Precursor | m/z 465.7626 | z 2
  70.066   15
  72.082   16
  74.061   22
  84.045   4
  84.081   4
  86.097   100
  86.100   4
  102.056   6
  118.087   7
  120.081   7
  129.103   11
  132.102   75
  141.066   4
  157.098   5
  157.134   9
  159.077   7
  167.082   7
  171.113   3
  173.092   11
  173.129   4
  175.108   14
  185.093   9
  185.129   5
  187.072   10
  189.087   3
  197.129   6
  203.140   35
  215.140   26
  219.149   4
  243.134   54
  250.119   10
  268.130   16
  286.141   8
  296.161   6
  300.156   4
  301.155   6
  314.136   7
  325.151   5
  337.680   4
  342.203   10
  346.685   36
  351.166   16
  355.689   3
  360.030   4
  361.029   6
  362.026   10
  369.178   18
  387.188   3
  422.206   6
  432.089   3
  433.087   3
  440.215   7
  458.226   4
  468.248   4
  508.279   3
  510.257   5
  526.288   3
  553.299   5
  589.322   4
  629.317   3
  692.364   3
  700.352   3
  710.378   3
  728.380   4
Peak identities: 132.10 -> y(1), 203.14 -> y(2), 589.32 -> y(6), 243.13 -> b(2), 342.20 -> b(3), 526.29 -> b(5), 728.38 -> b(7), 185.13 -> y(2)-H2O, 508.28 -> b(5)-H2O, 710.38 -> b(7)-H2O, 215.14 -> a(2), 157.10 -> internal PS-CO, 167.08 -> internal PS-H2O, 173.09 -> internal TA, 185.09 -> internal PS, 189.09 -> internal ST, 197.13 -> internal VP, 268.13 -> internal PST-H2O, 286.14 -> internal PST, 387.19 -> internal PSTT, 458.23 -> internal PSTTA, 70.07 -> Imm-P, 72.08 -> Imm-V, 74.06 -> Imm-T, 84.05 -> Imm-E-H2O, 86.10 -> Imm-L/I, 102.06 -> Imm-E
Call: LEVPSTTAL - 0.98
Modifications: none | Elemental formula: C41H71N9O15 | Theoretical neutral mass: 929.5070 Da | Precursor error: +4.0 ppm | Explained intensity: 63% | Backbone bonds with an ion: 5 of 8 | Protein match: Protein SON (SON, P18583) | Species: Homo sapiens | Measured neutral mass: 929.511 Da | Order not shown by the fragments: L1-E2, P4-S5

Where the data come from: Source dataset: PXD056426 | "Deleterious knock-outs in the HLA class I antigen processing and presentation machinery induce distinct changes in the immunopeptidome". Taxonomy: Homo sapiens. Conditions of this sample: strain: HAP1; material: cultured cells; extract: HLA class I immunopeptides (W6/32 immunoprecipitation). The peptides under study were measured in the absence of a protease digestion step. The measurements used Q Exactive HF as the mass spectrometer and HCD for fragmentation.